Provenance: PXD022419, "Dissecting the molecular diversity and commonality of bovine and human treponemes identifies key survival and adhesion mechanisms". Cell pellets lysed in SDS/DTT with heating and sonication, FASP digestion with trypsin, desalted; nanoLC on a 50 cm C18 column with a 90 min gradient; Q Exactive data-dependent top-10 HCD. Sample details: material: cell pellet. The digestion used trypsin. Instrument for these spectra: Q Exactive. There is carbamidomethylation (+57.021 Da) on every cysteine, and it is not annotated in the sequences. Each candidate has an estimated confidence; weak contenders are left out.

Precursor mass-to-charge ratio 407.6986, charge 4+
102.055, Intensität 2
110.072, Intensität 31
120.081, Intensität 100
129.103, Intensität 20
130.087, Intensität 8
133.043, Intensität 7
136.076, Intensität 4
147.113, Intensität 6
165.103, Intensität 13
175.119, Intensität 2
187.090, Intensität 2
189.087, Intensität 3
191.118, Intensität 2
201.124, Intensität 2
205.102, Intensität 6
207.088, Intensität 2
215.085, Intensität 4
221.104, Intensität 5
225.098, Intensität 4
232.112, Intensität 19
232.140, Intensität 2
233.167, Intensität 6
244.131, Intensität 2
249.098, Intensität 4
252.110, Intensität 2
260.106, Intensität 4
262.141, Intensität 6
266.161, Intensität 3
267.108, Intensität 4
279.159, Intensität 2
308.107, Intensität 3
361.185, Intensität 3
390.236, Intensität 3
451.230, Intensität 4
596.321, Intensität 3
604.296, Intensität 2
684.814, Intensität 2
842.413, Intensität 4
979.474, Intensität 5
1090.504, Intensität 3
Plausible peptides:
1) LFCVEHNNSHKDK | 0.99
Modified residues: only the fixed ones; Chemical formula: C69H106N22O22S; Theoretical neutral mass: 1626.7573 Da; Precursor error: +4.9 ppm; Share of listed intensity explained: 82%; Cleavages seen: 6 of 12; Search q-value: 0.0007; Protein: NAD-dependent epimerase/dehydratase domain-containing protein (TPHV1_10084, A0A0B7GUQ1); Position in protein: 28-40; Residues the ladder does not order: L1-C3, V4-E5, N7-H10
Fragment ions: y1 147.11; y2 262.14; y3 390.24; y7 842.41; y8 979.47; y10^2+ 604.30; y1-H2O 129.10; y1-NH3 130.09; y2-H2O 244.13; y5-H2O 596.32; y9-H2O 1090.50; a2 233.17; int(SH-H2O) 207.09; int(SH) 225.10; int(CV-CO) 232.11; int(EH-H2O) 249.10; int(HN) 252.11; int(CV) 260.11; int(HK) 266.16; int(EH) 267.11; int(FC) 308.11; immonium E 102.06; immonium H 110.07; immonium F 120.08; immonium C(cam) 133.04